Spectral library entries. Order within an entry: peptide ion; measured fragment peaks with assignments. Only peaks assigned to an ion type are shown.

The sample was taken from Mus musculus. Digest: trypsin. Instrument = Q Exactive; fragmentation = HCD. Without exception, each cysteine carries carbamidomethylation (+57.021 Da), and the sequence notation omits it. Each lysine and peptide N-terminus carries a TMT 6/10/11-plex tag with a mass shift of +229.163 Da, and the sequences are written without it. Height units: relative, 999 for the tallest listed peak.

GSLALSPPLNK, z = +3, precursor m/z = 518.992
[157.097,115] "internal SP-CO"
[183.149,291] "internal PL-CO"
[185.092,52] "internal SP"
[211.144,144] "internal PL"
[230.170,661] "tag ion"
[287.191,57] "b1"
[346.228,52] "a2"
[350.731,286] "y4++"
[374.223,214] "b2"
[376.275,571] "y1"
[399.257,538] "y5++"
[459.311,154] "a3"
[473.292,58] "y2-NH3"
[487.308,457] "b3"
[490.318,576] "y2"
[530.349,156] "a4"
[558.344,999] "b4"
[603.401,316] "y3"
[643.434,78] "a5"
[671.427,354] "b5"
[700.454,553] "y4"
[730.464,83] "a6"
[740.449,231] "b6-H2O"
[758.460,166] "b6"
[797.506,82] "y5"
Posterior probability: 99%

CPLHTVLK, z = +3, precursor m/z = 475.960
[110.071,999] "immonium H"
[173.128,74] "internal TV-CO"
[201.123,23] "internal TV"
[221.103,32] "internal HT-H2O"
[230.170,319] "tag ion"
[239.113,36] "internal HT"
[362.205,51] "a1"
[369.201,105] "b4++"
[376.275,311] "y1"
[390.200,401] "b1"
[404.765,61] "y5-H2O++"
[410.720,114] "b5-H2O++"
[419.725,76] "b5++"
[469.956,67] "p-H2O+++"
[487.253,95] "b2"
[489.359,354] "y2"
[572.342,199] "a3"
[588.427,147] "y3"
[600.337,454] "b3"
[689.475,129] "y4"
[709.402,17] "a4"
[737.397,21] "b4"
Posterior probability: 99%